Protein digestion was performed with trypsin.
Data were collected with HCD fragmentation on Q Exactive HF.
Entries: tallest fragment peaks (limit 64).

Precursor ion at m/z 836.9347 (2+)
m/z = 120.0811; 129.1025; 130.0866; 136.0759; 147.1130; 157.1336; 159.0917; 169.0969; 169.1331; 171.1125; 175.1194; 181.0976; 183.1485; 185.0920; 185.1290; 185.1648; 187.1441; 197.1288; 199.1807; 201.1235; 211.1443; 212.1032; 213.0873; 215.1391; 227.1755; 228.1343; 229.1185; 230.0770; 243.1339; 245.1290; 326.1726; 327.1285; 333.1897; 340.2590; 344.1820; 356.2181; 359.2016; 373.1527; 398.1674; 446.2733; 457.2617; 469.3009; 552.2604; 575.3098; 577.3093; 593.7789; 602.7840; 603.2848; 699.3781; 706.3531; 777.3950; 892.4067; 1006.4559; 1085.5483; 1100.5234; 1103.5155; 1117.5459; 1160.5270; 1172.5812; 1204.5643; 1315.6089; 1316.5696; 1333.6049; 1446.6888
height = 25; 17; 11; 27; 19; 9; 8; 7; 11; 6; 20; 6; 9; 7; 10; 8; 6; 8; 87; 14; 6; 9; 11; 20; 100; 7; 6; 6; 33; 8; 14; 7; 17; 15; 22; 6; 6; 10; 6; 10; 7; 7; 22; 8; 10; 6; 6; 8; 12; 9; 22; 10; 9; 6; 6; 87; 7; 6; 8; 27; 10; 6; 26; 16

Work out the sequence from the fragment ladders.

Neutral mass 1671.855 Da (precursor m/z 836.9347, 2+).

y ions, from the C-terminus, starting at water plus a proton (19.018):
y1 175.1194: +156.1016 = R
y3 333.1897: +158.0703 = a gap, perhaps A + S, or G + T
y4 446.2733: +113.0836 = L/I
y5 575.3098: +129.0365 = E
y6 706.3531: +131.0433 = M
y7 777.3950: +71.0419 = A
y8 892.4067: +115.0117 = D
y9 1006.4559: +114.0492 = N
y10 1103.5155: +97.0596 = P
y11 1204.5643: +101.0488 = T
y12 1333.6049: +129.0406 = E
y13 1446.6888: +113.0839 = L/I
Last y -> MH+ (whole peptide): 226.17 = maybe L/I + L/I

b ladder, read from the N-terminal end, beginning with a proton (1.007):
b2 227.1755: +226.1682 = maybe L/I + L/I
b3 340.2590: +113.0835 = L/I
b4 469.3009: +129.0419 = E

Sequence with mass gaps: [226.1682 Da]LETPNDAMEL[158.0703 Da]R. Read L as L or I.

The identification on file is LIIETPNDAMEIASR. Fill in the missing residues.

The gap of 226.1682 is LI, calculated 226.168.
The gap of 158.0703 is AS, calculated 158.069.
The peptide's calculated mass is 1671.850 Da.

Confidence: confident, 99%
Explained peaks: y1 = 175.1194 | y3 = 333.1897 | y4 = 446.2733 | y5 = 575.3098 | y6 = 706.3531 | y7 = 777.3950 | y8 = 892.4067 | y9 = 1006.4559 | y10 = 1103.5155 | y10++ = 552.2604 | y11 = 1204.5643 | y11++ = 602.7840 | y12 = 1333.6049 | y13 = 1446.6888 | b2 = 227.1755 | b3 = 340.2590 | b4 = 469.3009 | y2-NH3 = 245.1290 | y11-H2O++ = 593.7789 | y12-H2O = 1315.6089 | y12-NH3 = 1316.5696 | a2 = 199.1807 | int. IA-CO = 157.1336 | int. IA = 185.1290 | int. PN = 212.1032 | int. IE-CO = 215.1391 | int. ND = 230.0770 | int. IE = 243.1339 | int. IET-H2O = 326.1726 | int. PND = 327.1285 | int. IET = 344.1820 | int. IIE = 356.2181 | int. PNDA = 398.1674 | y11++ isotope = 603.2848